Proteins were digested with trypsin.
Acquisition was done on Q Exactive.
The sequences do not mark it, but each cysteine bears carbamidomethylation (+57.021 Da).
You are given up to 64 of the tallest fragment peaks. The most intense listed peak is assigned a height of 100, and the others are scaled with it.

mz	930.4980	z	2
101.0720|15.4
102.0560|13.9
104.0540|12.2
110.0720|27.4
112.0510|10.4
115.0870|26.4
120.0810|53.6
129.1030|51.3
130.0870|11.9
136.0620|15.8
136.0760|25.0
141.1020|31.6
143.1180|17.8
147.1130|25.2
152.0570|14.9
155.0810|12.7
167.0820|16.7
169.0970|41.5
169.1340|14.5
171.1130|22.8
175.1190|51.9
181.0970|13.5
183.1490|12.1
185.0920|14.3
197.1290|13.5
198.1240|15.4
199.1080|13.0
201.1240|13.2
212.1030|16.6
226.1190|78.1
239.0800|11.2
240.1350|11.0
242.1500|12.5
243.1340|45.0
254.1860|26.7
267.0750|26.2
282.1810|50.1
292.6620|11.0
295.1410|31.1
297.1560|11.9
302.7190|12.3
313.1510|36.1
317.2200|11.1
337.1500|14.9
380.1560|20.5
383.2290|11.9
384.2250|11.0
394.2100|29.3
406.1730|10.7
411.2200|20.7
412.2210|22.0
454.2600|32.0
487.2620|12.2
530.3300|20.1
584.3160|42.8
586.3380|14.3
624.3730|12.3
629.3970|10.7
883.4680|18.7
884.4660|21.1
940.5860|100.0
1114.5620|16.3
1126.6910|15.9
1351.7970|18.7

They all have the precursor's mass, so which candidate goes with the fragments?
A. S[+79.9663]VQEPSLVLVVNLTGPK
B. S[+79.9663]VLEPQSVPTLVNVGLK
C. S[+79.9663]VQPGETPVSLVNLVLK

The answer is B, S[+79.9663]VLEPQSVPTLVNVGLK. Count of matched b and y ions: 3 for A, 9 for B and 2 for C.

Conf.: 99%
Peak identities:
- y1, 147.1130
- y3, 317.2200
- y5, 530.3300
- y6, 629.3970
- y9, 940.5860
- y11, 1126.6910
- y13, 1351.7970
- b2, 267.0750
- b3, 380.1560
- y1-H2O, 129.1030
- y1-NH3, 130.0870
- b2-H3PO4, 169.0970
- b3-H3PO4, 282.1810
- b4-H3PO4, 411.2200
- a2, 239.0800
- int PQS-H2O, 295.1410
- int PQS, 313.1510
- int NVGL, 384.2250
- int PQSV, 412.2210
- int PTLVNV, 624.3730
- Imm-Q, 101.0720
- Imm-E, 102.0560